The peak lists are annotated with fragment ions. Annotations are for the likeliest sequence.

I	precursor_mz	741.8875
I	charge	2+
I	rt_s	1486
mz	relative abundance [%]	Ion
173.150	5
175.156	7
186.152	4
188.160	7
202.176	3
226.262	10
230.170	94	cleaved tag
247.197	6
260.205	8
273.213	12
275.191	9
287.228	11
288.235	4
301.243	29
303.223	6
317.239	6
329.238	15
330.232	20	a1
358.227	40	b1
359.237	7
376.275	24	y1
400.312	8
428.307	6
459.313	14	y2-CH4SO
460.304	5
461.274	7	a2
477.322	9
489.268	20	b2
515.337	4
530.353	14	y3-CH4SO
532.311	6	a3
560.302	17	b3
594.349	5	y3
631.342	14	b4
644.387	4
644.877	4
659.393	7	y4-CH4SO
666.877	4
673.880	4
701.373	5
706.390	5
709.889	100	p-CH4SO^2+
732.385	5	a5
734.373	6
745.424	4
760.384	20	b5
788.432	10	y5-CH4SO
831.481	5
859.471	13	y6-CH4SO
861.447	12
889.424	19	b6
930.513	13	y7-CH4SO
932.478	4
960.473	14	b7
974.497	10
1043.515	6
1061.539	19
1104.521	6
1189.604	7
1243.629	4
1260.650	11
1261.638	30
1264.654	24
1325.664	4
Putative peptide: [TMT6plex]-QMAAEEAM[Oxidation]K[TMT6plex]
Estimated confidence: 0.99
Also possible: none close
Mods: a TMT 6/10/11-plex tag on the N-terminus, oxidation on M8 and a TMT 6/10/11-plex tag on K9
Formula: C56[13C]8H109N13[15N]2O20S2
Calculated monoisotopic mass: 1481.7624 Da
Cleavages seen: 8 of 8
From protein: Double-stranded RNA-specific adenosine deaminase (ADAR, P55265)
Protein's organism: Homo sapiens
Precursor neutral mass: 1481.760 Da

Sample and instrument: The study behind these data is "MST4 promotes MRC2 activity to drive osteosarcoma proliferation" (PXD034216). Species sampled: Homo sapiens. Cell pellets lysed in SDT buffer, FASP trypsin digestion, TMT 6-plex labelling, high-pH reverse-phase fractionation, nanoLC C18 separation, Orbitrap data-dependent top10 HCD acquisition in positive mode. The sample: strain: SaOS-2; material: osteosarcoma cells; tmt mix: MST4 overexpression and empty vector control, three replicates each. Protease for the digest: trypsin. How were the spectra acquired? On Orbitrap Fusion, using HCD.